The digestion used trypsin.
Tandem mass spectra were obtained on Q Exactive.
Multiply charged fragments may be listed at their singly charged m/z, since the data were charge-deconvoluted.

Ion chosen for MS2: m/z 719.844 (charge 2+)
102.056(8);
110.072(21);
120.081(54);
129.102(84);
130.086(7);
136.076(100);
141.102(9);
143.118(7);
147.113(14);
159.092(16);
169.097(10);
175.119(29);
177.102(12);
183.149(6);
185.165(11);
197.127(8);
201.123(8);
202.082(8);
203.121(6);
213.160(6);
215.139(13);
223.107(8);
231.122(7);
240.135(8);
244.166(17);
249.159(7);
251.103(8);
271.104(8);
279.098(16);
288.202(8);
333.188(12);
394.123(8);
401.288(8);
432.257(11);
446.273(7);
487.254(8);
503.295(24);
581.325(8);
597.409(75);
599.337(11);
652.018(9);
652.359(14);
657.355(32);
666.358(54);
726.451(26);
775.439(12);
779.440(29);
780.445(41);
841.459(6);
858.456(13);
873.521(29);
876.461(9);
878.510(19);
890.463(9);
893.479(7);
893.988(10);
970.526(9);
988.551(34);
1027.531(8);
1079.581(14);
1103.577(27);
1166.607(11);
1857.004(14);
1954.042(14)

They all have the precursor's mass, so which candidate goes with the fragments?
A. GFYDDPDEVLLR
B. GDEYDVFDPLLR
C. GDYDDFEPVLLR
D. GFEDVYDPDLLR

C, which is GDYDDFEPVLLR. b and y ions matched: 3 for A, 3 for B, 8 for C and 3 for D.

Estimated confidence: confident
Ion assignments: 102.056 is Imm-E | 120.081 is Imm-F | 136.076 is Imm-Y | 175.119 is y1 | 288.202 is y2 | 394.123 is internal-DYD | 401.288 is y3 | 597.409 is y5 | 726.451 is y6 | 873.521 is y7 | 988.551 is y8 | 1103.577 is y9